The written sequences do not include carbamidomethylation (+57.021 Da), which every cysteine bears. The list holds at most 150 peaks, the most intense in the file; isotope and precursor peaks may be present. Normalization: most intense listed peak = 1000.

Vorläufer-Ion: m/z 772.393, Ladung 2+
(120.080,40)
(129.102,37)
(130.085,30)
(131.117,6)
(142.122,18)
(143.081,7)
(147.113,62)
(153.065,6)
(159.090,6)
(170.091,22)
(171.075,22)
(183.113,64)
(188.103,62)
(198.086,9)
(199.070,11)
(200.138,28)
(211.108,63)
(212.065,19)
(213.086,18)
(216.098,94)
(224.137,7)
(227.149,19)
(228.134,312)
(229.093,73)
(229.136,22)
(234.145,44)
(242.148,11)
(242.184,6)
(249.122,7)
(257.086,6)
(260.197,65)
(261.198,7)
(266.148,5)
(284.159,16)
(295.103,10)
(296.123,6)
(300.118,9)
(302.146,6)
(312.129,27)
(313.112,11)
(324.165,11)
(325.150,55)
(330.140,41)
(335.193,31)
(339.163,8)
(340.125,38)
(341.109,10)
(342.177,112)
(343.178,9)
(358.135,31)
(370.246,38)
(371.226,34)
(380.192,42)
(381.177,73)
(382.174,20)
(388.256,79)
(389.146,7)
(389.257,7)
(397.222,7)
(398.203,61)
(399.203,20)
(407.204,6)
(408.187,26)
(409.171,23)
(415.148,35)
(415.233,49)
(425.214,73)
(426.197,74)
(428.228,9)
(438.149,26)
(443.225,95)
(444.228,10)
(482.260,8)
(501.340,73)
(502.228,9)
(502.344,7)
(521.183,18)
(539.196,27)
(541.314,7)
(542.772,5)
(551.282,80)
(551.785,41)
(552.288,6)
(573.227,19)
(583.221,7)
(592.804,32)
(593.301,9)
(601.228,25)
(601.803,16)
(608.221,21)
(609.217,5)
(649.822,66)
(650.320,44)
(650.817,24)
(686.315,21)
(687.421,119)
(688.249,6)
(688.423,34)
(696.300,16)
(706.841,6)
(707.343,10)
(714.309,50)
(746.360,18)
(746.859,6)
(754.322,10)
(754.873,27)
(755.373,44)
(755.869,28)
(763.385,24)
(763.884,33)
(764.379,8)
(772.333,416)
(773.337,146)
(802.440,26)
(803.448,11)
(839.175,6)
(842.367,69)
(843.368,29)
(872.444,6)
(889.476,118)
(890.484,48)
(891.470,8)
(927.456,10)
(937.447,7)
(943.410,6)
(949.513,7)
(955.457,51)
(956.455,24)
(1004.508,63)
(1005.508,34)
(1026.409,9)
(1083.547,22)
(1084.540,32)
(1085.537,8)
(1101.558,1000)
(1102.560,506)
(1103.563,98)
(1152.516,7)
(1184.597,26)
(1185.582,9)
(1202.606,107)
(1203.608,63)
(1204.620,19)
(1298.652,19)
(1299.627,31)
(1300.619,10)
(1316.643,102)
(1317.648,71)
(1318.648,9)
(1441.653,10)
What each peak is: 1101.558 [y9], 1102.560 [y9 isotope], 228.134 [b2], 687.421 [y5], 889.476 [y7], 342.177 [b3], 1202.606 [y10], 1316.643 [y11], 1103.563 [y9 2nd isotope], 443.225 [b4], 216.098 [int. NT], 551.282 [y9^2], 388.256 [y3], 426.197 [b4-NH3], 501.340 [y4], 425.214 [b4-H2O], 229.093 [int. NN], 1317.648 [y11 isotope], 649.822 [y11-H2O^2], 260.197 [y2], 211.108 [b2-NH3], 1203.608 [y10 isotope], 1004.508 [y8], 147.113 [y1], 188.103 [int. NT-CO], 325.150 [b3-NH3], 714.309 [int. PDSDWL], 415.233 [a4], 890.484 [y7 isotope], 650.320 [y11-H2O^2 isotope], 330.140 [int. NNT], 551.785 [y9^2 isotope], 370.246 [y3-H2O], 129.102 [y1-H2O], 415.148 [int. PDSD], 371.226 [y3-NH3], 688.423 [y5 isotope], 1005.508 [y8 isotope], 763.884 [precursor-NH3^2], 592.804 [y10-H2O^2], 1084.540 [y9-NH3], 1299.627 [y11-NH3], 130.085 [y1-NH3], 200.138 [a2], 312.129 [int. NNT-H2O], 1184.597 [y10-H2O], 802.440 [y6], 601.228 [int. PDSDW], 763.385 [precursor-H2O^2], 650.817 [y11-H2O^2 2nd isotope], 229.136 [b2 isotope], 1083.547 [y9-H2O], 1204.620 [y10 2nd isotope], 213.086 [int. PD], 601.803 [y10^2], 324.165 [b3-H2O], 803.448 [y6 isotope], 242.148 [int. LQ], 1300.619 [y11-NH3 isotope], 444.228 [b4 isotope], 502.228 [int. SDWL], 198.086 [int. NT-H2O], 1185.582 [y10-NH3], 343.178 [b3 isotope], 593.301 [y10-H2O^2 isotope], 1318.648 [y11 2nd isotope], 300.118 [int. PDS], 1026.409 [b9-NH3], 428.228 [int. WLQ], 764.379 [precursor-NH3^2 isotope], 1085.537 [y9-NH3 isotope], 389.257 [y3 isotope], 261.198 [y2 isotope], 389.146 [int. SDW], 502.344 [y4 isotope], 541.314 [int. WLQL], 242.184 [y2-H2O], 159.090 [immonium W], 552.288 [y9^2 2nd isotope], 706.841 [y12-H2O^2], 872.444 [y7-NH3], 542.772 [y9-NH3^2]
Peptide matches:
* LNNTPDSDWLQLK | very strong
Modifications: none | Intensity explained: 72% | Cleavages seen: 11 of 12 | Source protein: Zinc transporter ZIP10 (SLC39A10, Q9ULF5) | Protein's organism: Homo sapiens | Order taken from the database: L1-N2

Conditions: Sample origin: Homo sapiens. The sample: strain: U2OS; treatment: untreated; time: 0 h; extract: His10-SUMO-2 conjugate purification (denaturing). The proteins were cleaved with trypsin. These are HCD spectra.